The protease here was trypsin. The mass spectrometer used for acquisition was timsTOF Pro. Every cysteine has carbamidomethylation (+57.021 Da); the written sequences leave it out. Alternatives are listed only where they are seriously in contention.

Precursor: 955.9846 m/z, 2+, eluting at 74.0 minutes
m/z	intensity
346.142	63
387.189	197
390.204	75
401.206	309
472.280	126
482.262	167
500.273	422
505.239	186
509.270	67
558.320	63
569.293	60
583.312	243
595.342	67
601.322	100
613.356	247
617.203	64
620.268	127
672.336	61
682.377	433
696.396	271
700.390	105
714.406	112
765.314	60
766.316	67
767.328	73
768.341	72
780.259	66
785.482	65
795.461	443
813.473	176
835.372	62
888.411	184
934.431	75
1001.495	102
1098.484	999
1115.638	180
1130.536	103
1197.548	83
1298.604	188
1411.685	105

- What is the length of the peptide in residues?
  Residue count: 17.

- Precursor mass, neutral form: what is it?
  (m/z − 1.00728) × 2 = 1909.955 Da.

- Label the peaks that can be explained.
  y3 +SQR at 390.204, y4 +D at 505.239, y5 +N[+0.9840] at 620.268, y6 +F at 767.328, y9 +PAY at 1098.484, y10 +V at 1197.548, y11 +T at 1298.604, y12 +I at 1411.685, b4 at 401.206, b5 +V at 500.273, b6 +I at 613.356, b7 +T at 714.406, b8 +V at 813.473, b5-H2O at 482.262, b6-H2O at 595.342, b7-H2O at 696.396, b8-H2O at 795.461, a5 at 472.280, a8 at 785.482, internal SEAV at 387.189

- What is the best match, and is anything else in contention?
  ISEAVITVPAYFN[+0.9840]DSQR
Reliability: 0.98

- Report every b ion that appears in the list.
  b4, b5, b6, b7 and b8.

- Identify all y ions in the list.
  y3, y4, y5, y6, y9, y10, y11 and y12.

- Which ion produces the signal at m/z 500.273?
  The ion b5 accounts for m/z 500.273: the first 5 residues (ISEAV), charge 1+.

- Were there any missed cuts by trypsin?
  There are none.